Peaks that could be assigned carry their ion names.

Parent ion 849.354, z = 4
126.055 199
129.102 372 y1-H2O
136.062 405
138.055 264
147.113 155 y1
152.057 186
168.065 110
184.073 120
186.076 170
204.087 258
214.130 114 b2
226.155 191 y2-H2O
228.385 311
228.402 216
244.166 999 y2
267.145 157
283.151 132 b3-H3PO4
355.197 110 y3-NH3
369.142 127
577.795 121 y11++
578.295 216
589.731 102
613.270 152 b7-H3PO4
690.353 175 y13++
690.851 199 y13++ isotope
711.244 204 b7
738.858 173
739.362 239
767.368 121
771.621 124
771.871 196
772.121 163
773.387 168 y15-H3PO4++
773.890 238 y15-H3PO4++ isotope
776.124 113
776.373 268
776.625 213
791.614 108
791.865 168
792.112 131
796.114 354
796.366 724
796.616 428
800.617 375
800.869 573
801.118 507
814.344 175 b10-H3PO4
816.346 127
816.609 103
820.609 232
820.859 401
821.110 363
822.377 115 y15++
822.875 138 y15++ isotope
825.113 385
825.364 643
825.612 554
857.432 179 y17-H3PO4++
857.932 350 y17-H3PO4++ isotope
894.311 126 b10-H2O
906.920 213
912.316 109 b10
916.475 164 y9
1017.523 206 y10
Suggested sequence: RGS(+79.97)SAGDGGSSSKTST(+79.97)PAPS(+79.97)PQHTTETAAAQPK
Conf.: 30%
Runners-up: RGS(+79.97)SAGDGGSSSKTS(+79.97)TPAPS(+79.97)PQHTTETAAAQPK (confidence 20%); RGS(+79.97)SAGDGGSSS(+79.97)KTSTPAPS(+79.97)PQHTTETAAAQPK (confidence 15%); RGS(+79.97)SAGDGGSS(+79.97)SKTSTPAPS(+79.97)PQHTTETAAAQPK (confidence 10%)
Measured neutral mass: 3393.387 Da

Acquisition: The study covers Spodoptera frugiperda and Trichoplusia ni. Qualitative glycoproteomic survey of the native N-glycoproteome of insect cell lines used for recombinant protein production, looking for non-human glycan features such as phosphorylcholine and glucuronic acid. Whole-cell tryptic digests were enriched for glycopeptides by ion-pairing HILIC, and individual fractions were analysed by LC-MS/MS. These runs are fractions of a single pooled Sf9 sample. The sample: strain: Sf9; material: whole cell lysate; medium: IPL-41 medium without additives; time: 4 days; extract: tryptic glycopeptides, IP-HILIC enriched; fraction: IP-HILIC fraction 37. Digest: trypsin. Mass spectrometer used: Orbitrap Exploris 480.